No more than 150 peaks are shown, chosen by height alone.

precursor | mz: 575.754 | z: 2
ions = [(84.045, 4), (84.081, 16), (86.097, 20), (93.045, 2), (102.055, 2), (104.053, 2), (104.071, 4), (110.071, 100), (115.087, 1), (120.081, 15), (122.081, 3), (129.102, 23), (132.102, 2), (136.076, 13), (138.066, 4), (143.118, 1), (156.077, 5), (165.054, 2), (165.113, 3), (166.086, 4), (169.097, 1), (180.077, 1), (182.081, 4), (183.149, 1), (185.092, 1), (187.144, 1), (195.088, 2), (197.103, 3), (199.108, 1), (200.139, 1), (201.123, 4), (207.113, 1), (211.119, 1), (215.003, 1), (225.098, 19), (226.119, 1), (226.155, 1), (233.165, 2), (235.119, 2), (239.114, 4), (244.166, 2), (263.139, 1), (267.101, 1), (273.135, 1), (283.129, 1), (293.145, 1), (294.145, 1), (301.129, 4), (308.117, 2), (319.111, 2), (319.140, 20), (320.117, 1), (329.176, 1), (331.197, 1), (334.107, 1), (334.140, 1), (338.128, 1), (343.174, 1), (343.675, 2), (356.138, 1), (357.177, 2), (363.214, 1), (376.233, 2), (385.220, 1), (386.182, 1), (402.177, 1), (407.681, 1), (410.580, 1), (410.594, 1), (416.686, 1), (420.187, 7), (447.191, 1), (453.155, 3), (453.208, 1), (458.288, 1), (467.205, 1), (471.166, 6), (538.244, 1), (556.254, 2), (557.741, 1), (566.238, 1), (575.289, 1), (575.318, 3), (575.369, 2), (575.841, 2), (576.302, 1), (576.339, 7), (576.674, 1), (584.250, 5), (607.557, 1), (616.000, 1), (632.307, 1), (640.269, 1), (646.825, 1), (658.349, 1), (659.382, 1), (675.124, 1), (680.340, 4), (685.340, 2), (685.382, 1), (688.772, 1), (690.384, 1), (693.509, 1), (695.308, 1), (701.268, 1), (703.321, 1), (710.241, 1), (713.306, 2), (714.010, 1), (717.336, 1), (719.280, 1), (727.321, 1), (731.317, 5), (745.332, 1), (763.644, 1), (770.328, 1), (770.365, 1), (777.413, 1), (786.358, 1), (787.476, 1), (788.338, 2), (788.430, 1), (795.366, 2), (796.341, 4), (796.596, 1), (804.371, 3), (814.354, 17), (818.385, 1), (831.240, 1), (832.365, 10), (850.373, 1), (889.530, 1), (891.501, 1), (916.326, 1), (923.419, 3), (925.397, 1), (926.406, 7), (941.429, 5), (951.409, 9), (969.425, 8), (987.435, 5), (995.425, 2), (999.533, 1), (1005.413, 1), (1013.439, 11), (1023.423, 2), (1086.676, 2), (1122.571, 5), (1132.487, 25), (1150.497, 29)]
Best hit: HSMDIFTHY - near certain, 99%
Formula: C52H71N13O15S
Monoisotopic mass: 1149.4913 Da
Matched intensity: 61%
Bonds covered: 8 of 8
Protein match: Lysyl oxidase homolog 3 (LOXL3, P58215)
Neutral mass: 1149.493 Da
Stretches of unproven order: none
Identified fragments:
* 86.10 = immonium L/I
* 104.05 = immonium M
* 110.07 = immonium H
* 120.08 = immonium F
* 136.08 = immonium Y
* 182.08 = y(1)
* 197.10 = a(2)
* 211.12 = internal TH-CO
* 225.10 = b(2)
* 239.11 = internal TH
* 301.13 = y(2)-H2O
* 319.14 = y(2)
* 334.11 = internal SMD
* 338.13 = b(3)-H2O
* 356.14 = b(3)
* 386.18 = internal FTH
* 402.18 = y(3)-H2O
* 407.68 = b(7)-H2O++
* 416.69 = b(7)++
* 420.19 = y(3)
* 447.19 = internal SMDI
* 453.16 = b(4)-H2O
* 471.17 = b(4)
* 556.25 = a(5)
* 566.24 = b(5)-H2O
* 584.25 = b(5)
* 680.34 = y(5)
* 703.32 = a(6)
* 713.31 = b(6)-H2O
* 731.32 = b(6)
* 795.37 = y(6)
* 804.37 = a(7)
* 814.35 = b(7)-H2O
* 832.37 = b(7)
* 926.41 = y(7)
* 941.43 = a(8)
* 951.41 = b(8)-H2O
* 969.43 = b(8)
* 995.43 = y(8)-H2O
* 1013.44 = y(8)
* 1150.50 = parent

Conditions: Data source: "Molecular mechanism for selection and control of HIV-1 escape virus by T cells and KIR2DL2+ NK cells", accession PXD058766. The study covers Homo sapiens and Human immunodeficiency virus 1. The sample: strain: CD4.221-C*12:02; material: B lymphoblastoid cells; treatment: HIV-1 NL4-3 PolV472A infection; genotype: virus Pol V472A mutant; time: 3 days post infection; extract: HLA class I peptides (W6/32 immunoprecipitation); fraction: odd fraction pool. Measurement was carried out with no protease digestion. The experiment used Q Exactive HF as its mass spectrometer.